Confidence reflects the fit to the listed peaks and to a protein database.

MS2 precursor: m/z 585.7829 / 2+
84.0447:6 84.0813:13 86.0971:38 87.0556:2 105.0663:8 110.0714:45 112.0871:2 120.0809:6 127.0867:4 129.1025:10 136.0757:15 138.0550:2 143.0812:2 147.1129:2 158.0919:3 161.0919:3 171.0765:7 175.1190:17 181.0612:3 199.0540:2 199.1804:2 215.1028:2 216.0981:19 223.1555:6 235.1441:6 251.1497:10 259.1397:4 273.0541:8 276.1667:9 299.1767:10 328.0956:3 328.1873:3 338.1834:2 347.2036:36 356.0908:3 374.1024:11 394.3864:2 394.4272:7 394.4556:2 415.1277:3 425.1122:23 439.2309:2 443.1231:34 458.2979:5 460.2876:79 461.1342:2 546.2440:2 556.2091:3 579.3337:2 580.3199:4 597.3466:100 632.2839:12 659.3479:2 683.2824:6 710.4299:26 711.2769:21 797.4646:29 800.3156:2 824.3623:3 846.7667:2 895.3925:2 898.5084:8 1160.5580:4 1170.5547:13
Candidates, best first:
- C[Pyro-carbamidomethyl]ETSLHLATR (leaning)
Observed mass: 1169.551 Da
Assignments: 84.04 (imm(E-H2O)); 86.10 (imm(L/I)); 110.07 (imm(H)); 112.09 (imm(R-NH3)); 158.09 (y1-NH3); 175.12 (y1); 223.16 (int(LH-CO)); 251.15 (int(LH)); 259.14 (y2-NH3); 273.05 (b2); 276.17 (y2); 299.18 (y5++); 338.18 (int(SLH)); 347.20 (y3); 356.09 (b3-H2O); 374.10 (b3); 439.23 (int(TSLH)); 443.12 (b4-H2O); 460.29 (y4); 461.13 (b4); 556.21 (b5-H2O); 579.33 (y5-H2O); 580.32 (y5-NH3); 597.35 (y5); 683.28 (a6); 710.43 (y6); 711.28 (b6); 797.46 (y7); 824.36 (b7); 895.39 (b8); 898.51 (y8); 1170.55 (parent)

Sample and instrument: The sample was obtained from Schistosoma mansoni. Sample details: material: esophageal fragment; time: adult, 45 days after mouse infection. Protein digestion was performed with trypsin.